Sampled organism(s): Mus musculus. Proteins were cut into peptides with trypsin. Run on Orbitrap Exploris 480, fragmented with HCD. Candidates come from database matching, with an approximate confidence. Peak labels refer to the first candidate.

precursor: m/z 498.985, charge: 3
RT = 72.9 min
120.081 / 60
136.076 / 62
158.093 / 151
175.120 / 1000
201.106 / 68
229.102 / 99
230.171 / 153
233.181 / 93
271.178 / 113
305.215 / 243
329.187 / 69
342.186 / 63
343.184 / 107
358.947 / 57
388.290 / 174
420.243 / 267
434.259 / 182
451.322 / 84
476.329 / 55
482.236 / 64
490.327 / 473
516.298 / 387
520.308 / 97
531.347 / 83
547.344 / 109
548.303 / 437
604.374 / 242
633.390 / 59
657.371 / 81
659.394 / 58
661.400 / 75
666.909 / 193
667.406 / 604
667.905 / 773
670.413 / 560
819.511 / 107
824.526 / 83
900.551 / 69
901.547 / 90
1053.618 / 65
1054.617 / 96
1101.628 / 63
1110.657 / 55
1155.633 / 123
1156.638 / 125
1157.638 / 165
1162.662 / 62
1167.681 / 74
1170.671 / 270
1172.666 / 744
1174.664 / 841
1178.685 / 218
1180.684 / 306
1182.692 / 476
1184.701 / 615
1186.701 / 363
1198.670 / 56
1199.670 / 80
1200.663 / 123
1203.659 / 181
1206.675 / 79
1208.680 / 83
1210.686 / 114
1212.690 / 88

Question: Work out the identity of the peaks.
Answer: 175.120 [y1] | 516.298 [y4] | 531.347 [y6^2+] | 434.259 [b1] | 547.344 [b2] | 490.327 [b3^2+] | 604.374 [b5^2+] | 158.093 [y1-NH3] | 271.178 [y2-NH3] | 342.186 [internal PML] | 305.215 [tag ion]

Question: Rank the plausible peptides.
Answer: (tmtpro)-ELK(tmtpro)PMLR
Confidence in the match: 0.95
Next best: n/a

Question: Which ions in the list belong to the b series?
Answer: b1, b2, b3 and b5.

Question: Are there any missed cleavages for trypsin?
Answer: No missed sites.